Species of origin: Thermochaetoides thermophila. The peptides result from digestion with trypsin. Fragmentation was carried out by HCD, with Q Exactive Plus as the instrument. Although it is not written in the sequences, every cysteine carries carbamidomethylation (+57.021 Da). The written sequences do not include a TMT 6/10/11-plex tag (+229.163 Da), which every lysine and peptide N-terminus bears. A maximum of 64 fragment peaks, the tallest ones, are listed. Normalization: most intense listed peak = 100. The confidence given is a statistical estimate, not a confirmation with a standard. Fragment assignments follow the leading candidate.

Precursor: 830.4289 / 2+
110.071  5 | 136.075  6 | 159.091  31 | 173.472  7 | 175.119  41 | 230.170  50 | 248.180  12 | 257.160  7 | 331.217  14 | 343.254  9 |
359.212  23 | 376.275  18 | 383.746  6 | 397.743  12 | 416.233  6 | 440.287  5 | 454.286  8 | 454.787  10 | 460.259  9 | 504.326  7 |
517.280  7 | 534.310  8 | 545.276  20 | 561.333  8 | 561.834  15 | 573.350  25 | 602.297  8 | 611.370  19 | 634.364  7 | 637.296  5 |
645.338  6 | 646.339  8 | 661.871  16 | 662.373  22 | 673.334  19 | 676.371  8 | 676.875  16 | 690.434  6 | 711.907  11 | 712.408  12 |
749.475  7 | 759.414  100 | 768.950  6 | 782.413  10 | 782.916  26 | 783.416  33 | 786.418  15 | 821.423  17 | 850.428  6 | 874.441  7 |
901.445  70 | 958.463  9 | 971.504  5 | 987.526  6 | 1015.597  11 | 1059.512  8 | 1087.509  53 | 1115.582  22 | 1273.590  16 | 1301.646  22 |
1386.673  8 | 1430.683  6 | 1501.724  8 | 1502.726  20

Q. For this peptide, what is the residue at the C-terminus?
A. Arginine, written R.

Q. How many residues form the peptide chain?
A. The peptide has 13 residues.

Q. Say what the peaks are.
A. 175.119 -> y1, 573.350 -> y4, 759.414 -> y6, 874.441 -> y7, 987.526 -> y8, 1115.582 -> y10, 1301.646 -> y12, 359.212 -> b1, 416.233 -> b2, 545.276 -> b3, 602.297 -> b4, 673.334 -> b5, 786.418 -> b6, 901.445 -> b7, 958.463 -> b8, 1087.509 -> b9, 1273.590 -> b10, 1386.673 -> b11, 257.160 -> y2-NH3, 331.217 -> a1, 517.280 -> a3, 645.338 -> a5, 1059.512 -> a9, 821.423 -> precursor-H2O++, 159.091 -> immonium W, 230.170 -> intact tag

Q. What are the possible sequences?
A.
* EGEGALDGEWLVR	near certain, 99%
Probably co-isolated: TEWPLDGGSIK, 2+, precursor 830.97. Ions: 376.275 -> y1, 460.259 -> b2, 646.339 -> b3, 690.434 -> y5, 971.504 -> b6, 1015.597 -> y8